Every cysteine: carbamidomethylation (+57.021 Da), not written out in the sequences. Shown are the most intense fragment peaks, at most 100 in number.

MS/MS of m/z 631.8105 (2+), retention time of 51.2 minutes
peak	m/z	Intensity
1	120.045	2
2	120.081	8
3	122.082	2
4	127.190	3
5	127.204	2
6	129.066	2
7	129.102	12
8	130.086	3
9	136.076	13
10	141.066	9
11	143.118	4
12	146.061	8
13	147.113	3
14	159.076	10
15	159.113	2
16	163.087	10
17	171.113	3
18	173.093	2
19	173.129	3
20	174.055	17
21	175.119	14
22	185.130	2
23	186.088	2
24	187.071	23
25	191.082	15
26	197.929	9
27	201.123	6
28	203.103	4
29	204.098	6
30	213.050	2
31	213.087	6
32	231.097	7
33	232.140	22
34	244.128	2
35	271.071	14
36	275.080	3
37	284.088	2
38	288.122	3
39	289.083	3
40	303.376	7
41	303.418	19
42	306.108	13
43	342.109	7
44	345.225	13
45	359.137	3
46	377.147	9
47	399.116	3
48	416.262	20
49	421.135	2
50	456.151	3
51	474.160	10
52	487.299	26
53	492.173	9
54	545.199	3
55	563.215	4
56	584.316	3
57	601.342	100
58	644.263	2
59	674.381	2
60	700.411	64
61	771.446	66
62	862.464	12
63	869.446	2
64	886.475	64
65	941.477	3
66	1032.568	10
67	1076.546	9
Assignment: ADW[Trp->Kynurenin]DAVNAAIGR
Probability correct: 0.45
Alternatives: ADW[Trp->Kynurenin]DAVNAALGR (0.45)
Leucine and isoleucine cannot be told apart here.
Fragment assignments (best match): 175.119 = y1, 232.140 = y2, 345.225 = y3, 416.262 = y4, 487.299 = y5, 601.342 = y6, 700.411 = y7, 771.446 = y8, 886.475 = y9, 1076.546 = y10, 187.071 = b2, 377.147 = b3, 492.173 = b4, 563.215 = b5, 584.316 = y6-NH3, 869.446 = y9-NH3, 359.137 = b3-H2O, 474.160 = b4-H2O, 545.199 = b5-H2O, 644.263 = b6-H2O, 159.076 = a2, 143.118 = internal AV-CO, 171.113 = internal AV, 185.130 = internal AI, 186.088 = internal NA, 306.108 = internal DW[Trp->Kynurenin], 421.135 = internal DW[Trp->Kynurenin]D

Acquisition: Cleavage enzyme: trypsin. Fragmentation = HCD.